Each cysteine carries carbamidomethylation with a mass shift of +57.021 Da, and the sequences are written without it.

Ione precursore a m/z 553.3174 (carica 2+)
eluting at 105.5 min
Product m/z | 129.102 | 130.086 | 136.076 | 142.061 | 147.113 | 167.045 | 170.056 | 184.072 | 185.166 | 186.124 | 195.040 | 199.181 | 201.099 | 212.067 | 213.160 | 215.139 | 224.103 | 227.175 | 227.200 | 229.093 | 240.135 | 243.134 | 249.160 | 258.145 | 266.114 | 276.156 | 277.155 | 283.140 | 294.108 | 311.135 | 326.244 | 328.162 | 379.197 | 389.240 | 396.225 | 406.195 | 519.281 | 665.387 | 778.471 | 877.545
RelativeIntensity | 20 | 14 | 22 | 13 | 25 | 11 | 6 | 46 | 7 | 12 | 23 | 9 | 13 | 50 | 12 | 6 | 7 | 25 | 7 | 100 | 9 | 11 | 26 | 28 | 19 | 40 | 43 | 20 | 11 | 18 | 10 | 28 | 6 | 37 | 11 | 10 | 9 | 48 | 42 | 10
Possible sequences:
#1 NNVILYLEK: confident
Calculated mass: 1104.6179 Da; Precursor error: +2.1 ppm; Matched intensity: 77%; Bond coverage: 6 of 8; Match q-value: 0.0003; Protein: Complement C3 (C3, A0A8C0NYP3); Species: Canis lupus; Neutral mass: 1104.620 Da
Fragment ions:
147.113: y1
276.156: y2
389.240: y3
665.387: y5
778.471: y6
877.545: y7
229.093: b2
328.162: b3
129.102: y1-H2O
130.086: y1-NH3
258.145: y2-H2O
212.067: b2-NH3
311.135: b3-NH3
201.099: a2
185.166: internal VI-CO
199.181: internal IL-CO
213.160: internal VI
215.139: internal LE-CO
227.175: internal IL
243.134: internal LE
249.160: internal LY-CO
277.155: internal LY
326.244: internal VIL
406.195: internal YLE
519.281: internal LYLE
136.076: imm(Y)

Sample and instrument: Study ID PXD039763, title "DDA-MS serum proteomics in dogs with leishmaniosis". The sample comes from Canis lupus familiaris. Proteolysis was carried out with trypsin. Instrument: Q Exactive.